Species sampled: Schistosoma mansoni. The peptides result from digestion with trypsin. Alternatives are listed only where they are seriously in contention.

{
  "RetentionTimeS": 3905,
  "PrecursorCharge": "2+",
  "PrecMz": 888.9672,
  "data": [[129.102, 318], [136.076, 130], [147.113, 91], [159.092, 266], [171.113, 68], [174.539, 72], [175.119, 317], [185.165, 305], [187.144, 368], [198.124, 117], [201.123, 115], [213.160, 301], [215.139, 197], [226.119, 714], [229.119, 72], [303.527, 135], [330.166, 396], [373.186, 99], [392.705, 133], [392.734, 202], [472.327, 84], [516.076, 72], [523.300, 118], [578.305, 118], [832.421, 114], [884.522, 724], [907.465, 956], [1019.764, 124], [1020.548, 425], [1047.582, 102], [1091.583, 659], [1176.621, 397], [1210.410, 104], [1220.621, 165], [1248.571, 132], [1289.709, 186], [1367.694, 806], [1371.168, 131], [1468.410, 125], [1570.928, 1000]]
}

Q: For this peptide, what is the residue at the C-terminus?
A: Arginine, R.

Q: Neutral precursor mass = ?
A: Taking the proton mass 1.00728 off the m/z and then multiplying by 2 gives 1775.920 Da.

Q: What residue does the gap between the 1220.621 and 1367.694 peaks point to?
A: The residue mass of phenylalanine (F) is 147.068, which matches the gap of 147.073.

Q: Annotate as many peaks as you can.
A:
| m/z | ion |
|---|---|
| 175.12 | y1 |
| 578.31 | y4 |
| 907.47 | y7 |
| 1020.55 | y8 |
| 1091.58 | y9 |
| 1220.62 | y10 |
| 1367.69 | y11 |
| 832.42 | y14²⁺ |
| 330.17 | int SIE |
| 373.19 | int PQF |

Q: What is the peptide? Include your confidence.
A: IAPQFEALSIEFQQR, 0.99

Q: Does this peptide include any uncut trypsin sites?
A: None.

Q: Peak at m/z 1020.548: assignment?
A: At m/z 1020.548 the ion is y8, which denotes the last 8 residues (LSIEFQQR), charge 1+.